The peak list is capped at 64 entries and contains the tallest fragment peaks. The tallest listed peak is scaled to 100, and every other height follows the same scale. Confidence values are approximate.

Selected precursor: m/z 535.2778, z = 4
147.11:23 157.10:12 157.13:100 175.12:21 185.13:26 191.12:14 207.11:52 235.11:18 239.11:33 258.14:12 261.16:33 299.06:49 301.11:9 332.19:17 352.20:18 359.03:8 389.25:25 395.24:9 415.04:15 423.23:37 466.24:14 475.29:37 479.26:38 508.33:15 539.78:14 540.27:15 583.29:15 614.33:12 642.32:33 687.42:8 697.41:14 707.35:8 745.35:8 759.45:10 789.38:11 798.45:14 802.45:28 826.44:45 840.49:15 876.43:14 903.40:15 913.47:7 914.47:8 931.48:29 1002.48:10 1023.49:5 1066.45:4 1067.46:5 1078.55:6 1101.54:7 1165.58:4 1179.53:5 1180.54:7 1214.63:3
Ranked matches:
1. AIIRENEFSFEDNAIKGGK 99%
Chemical formula: C94H148N26O31 | Theoretical neutral mass: 2137.0804 Da | Matched intensity: 41% | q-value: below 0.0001 | Measured neutral mass: 2137.082 Da | Order not fixed by the main ion series: A1-I2, I3-N6, N13-I15
Assigned peaks:
147.11 y1+
157.13 a2+
185.13 b2+
261.16 y3+
301.11 int. DNA
389.25 y4+
466.24 y9++
539.78 y10++
583.29 y11++
687.42 y7+
697.41 b6+
798.45 a7+
802.45 y8+
826.44 b7+
913.47 y9-H2O+
914.47 y9-NH3+
931.48 y9+
1078.55 y10+
1165.58 y11+
Another precursor seems to contribute: GVAFNNEGHLVVTDFNNHR, 4+, precursor 535.76. Ions: b2+ 157.10, y1+ 175.12, y7+ 903.40, y8+ 1002.48, y9+ 1101.54, y10+ 1214.63

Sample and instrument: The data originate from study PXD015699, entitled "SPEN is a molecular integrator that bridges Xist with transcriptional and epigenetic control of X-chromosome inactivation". Species of origin: Mus musculus. The sample: material: nuclear extract; extract: GFP-trap immunoprecipitate. Protein digestion was performed with trypsin. The mass spectrometer used was Q Exactive HF-X, with HCD as the fragmentation method.